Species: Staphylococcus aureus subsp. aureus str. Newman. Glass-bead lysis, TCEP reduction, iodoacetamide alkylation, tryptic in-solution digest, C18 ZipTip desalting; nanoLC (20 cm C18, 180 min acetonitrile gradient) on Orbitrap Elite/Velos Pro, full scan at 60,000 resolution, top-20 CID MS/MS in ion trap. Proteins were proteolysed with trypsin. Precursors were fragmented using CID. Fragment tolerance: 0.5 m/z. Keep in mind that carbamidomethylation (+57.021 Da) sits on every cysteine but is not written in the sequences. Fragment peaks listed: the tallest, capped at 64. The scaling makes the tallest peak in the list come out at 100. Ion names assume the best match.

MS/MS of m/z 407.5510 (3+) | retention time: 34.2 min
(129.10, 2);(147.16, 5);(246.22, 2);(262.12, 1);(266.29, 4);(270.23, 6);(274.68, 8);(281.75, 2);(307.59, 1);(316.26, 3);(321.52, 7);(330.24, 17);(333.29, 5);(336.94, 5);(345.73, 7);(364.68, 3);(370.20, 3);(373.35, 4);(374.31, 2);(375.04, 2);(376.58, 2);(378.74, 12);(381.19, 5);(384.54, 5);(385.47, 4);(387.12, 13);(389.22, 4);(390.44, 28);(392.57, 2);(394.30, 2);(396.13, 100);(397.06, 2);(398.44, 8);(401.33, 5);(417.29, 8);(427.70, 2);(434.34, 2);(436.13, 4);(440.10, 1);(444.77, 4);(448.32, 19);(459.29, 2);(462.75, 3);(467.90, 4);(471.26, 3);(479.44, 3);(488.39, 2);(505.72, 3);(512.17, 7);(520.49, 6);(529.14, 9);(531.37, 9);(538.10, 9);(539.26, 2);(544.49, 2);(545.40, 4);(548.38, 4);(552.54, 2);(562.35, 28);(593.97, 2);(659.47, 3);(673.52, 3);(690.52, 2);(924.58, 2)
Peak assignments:
147.16 → y1
246.22 → y2
266.29 → b4^2
270.23 → b2
281.75 → y5^2
316.26 → y3-NH3
330.24 → b5^2
333.29 → y3
345.73 → y6^2
387.12 → b6^2
417.29 → b3
444.77 → b7^2
448.32 → y4
488.39 → b8^2
529.14 → b9-H2O^2 or b9-NH3^2
531.37 → b4
538.10 → b9^2
562.35 → y5
659.47 → b5
690.52 → y6
First choice: RLFNQNDSVK (99%)
Chemical formula: C52H85N17O17; Theoretical neutral mass: 1219.6309 Da; Bonds covered: 8 of 9; Protein match: 5-methyltetrahydropteroyltriglutamate--homocysteine methyltransferase (metE, A6QE38); Taxon: Staphylococcus aureus; Observed mass: 1219.631 Da; Order taken from the database: R1-L2